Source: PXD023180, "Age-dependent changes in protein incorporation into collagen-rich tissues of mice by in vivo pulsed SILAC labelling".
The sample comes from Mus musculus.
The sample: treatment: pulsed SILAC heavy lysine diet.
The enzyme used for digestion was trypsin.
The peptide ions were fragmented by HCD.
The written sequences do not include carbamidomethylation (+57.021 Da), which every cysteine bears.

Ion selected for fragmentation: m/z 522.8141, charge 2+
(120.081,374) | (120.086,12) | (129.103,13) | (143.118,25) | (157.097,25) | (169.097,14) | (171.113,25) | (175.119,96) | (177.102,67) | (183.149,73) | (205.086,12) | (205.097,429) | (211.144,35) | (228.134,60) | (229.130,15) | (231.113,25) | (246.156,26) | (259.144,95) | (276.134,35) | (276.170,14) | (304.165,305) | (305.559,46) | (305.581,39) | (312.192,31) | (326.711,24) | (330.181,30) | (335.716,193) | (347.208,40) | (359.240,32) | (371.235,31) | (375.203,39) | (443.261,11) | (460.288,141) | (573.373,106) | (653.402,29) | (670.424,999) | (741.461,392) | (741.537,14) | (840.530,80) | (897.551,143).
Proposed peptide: FGVAPLTIAR
Match probability: 99%
Modified residues: none
Chemical formula: C49H81N13O12
Calculated mass: 1043.6128 Da
Share of listed intensity explained: 93%
Backbone bonds with an ion: 9 of 9
Protein match: Collagen alpha-3(VI) chain (Col6a3, E9PWQ3)
Organism: Mus musculus
Termini: one end was not made by the enzyme
Order taken from the database: none
Labelled peaks: 120.081 = imm(F), 129.103 = int. GV-CO, 143.118 = int. VA-CO, 157.097 = int. GV, 169.097 = int. AP, 171.113 = int. VA, 175.119 = y1, 177.102 = a2, 183.149 = int. PL-CO, 205.097 = b2, 211.144 = int. PL, 228.134 = int. GVA, 229.130 = y2-NH3, 246.156 = y2, 276.170 = a3, 304.165 = b3, 312.192 = int. PLT, 326.711 = y6-H2O++, 335.716 = y6++, 347.208 = a4, 359.240 = y3, 371.235 = y7++, 375.203 = b4, 443.261 = y4-NH3, 460.288 = y4, 573.373 = y5, 653.402 = y6-NH3, 670.424 = y6, 741.461 = y7, 840.530 = y8, 897.551 = y9